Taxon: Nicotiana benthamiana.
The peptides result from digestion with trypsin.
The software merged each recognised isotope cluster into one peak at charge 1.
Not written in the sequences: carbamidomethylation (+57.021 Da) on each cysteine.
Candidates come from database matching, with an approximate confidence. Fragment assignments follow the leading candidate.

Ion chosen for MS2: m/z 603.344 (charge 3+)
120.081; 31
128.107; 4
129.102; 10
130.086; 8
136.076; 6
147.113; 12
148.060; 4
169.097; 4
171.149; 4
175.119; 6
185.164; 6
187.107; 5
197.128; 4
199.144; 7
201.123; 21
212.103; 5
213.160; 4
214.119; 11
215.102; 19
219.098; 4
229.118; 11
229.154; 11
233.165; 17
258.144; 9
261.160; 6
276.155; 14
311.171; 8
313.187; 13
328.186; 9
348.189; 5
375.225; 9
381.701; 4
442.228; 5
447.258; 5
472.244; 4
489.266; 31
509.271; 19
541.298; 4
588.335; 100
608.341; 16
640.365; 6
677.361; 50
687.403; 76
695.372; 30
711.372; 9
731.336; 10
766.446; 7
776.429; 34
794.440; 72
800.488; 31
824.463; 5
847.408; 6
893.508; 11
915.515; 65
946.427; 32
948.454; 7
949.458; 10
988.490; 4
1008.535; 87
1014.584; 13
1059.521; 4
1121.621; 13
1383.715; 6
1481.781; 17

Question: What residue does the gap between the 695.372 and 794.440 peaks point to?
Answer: The gap comes to 99.068. The residue that fits is valine (V), residue mass 99.068.

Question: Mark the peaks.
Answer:
129.102,y1-H2O
130.086,y1-NH3
147.113,y1
169.097,internal VS-H2O
171.149,internal VV-CO
185.164,internal LV-CO
187.107,internal VS
197.128,b2
199.144,internal VV
201.123,internal DL-CO
212.103,internal PN
213.160,internal LV
214.119,internal NV
215.102,internal VD
229.118,internal DL
258.144,y2-H2O
276.155,y2
311.171,internal PNV
313.187,internal VVN
328.186,internal VDL
375.225,y3
442.228,internal VNVE
472.244,y4-NH3
489.266,y4
509.271,b5
588.335,y5
608.341,b6
677.361,b7-H2O
687.403,y6
695.372,b7
766.446,a8
776.429,b8-H2O
794.440,b8
800.488,y7
893.508,b9
915.515,y8
1008.535,b10
1014.584,y9
1121.621,b11

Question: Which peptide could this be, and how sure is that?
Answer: {"VPTPNVSVVDLVVNVEK": "95%"}

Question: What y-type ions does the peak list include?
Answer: y1, y2, y3, y4, y5, y6, y7, y8 and y9.